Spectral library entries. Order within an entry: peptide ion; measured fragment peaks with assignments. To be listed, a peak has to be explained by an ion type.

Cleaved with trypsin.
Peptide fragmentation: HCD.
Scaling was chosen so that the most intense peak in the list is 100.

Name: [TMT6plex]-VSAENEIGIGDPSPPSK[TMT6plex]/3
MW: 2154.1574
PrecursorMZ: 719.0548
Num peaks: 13
230.169 100 cleaved tag
280.682 7 y3++
301.242 4 a1
329.209 20 y4++
376.273 40 y1
463.304 8 y2
487.307 7 b3
560.356 25 y3
616.347 10 b4
640.378 5 y4-NH3
657.409 16 y4
859.429 24 b6
1029.532 5 b8
Estimated confidence: 99%